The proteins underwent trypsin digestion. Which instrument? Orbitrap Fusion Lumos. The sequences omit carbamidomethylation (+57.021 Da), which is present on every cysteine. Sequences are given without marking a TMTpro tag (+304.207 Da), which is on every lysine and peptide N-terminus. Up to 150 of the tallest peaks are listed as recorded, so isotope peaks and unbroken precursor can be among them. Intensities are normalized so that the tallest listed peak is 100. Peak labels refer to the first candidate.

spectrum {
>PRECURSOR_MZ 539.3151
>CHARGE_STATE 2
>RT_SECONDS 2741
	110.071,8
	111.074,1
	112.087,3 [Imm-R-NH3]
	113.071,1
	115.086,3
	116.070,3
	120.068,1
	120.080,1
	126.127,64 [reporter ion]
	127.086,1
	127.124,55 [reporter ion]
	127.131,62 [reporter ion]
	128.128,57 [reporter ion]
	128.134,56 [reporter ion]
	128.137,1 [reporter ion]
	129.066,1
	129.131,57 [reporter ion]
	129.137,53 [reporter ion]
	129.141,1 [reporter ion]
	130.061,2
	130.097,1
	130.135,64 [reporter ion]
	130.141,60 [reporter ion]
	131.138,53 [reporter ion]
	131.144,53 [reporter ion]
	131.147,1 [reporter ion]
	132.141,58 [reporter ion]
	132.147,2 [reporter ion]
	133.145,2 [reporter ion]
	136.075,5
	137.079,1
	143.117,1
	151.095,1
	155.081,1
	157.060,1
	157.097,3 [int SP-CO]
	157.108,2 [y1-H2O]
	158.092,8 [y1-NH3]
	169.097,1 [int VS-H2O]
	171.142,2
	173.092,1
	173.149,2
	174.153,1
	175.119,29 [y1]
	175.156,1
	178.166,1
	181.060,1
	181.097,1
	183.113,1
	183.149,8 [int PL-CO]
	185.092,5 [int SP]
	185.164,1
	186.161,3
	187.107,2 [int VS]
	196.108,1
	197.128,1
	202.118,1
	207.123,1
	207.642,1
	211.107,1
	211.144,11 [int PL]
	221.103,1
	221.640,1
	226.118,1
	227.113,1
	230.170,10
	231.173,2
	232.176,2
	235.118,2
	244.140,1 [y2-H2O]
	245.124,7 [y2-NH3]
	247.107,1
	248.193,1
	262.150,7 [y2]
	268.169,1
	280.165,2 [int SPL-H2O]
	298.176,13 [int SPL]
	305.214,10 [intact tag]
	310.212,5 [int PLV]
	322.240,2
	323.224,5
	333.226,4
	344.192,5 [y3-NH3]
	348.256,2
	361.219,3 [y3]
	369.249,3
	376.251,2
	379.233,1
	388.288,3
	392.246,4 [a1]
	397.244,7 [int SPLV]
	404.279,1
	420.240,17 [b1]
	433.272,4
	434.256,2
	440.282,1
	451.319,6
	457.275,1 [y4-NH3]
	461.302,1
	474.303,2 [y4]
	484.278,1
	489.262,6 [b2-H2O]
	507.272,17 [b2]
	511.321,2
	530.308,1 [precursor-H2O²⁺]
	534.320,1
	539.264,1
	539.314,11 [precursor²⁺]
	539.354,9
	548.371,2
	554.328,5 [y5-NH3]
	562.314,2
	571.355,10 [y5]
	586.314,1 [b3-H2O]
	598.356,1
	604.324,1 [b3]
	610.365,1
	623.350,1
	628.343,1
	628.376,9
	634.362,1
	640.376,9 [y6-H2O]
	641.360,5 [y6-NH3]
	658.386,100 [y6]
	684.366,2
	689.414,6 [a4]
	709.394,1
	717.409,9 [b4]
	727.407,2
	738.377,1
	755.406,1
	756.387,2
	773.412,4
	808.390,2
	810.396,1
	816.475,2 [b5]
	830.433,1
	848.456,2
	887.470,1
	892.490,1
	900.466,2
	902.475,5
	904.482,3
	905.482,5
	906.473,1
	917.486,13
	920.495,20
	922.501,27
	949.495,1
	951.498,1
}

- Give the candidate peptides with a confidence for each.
  N(deam)SPLVSR (0.99)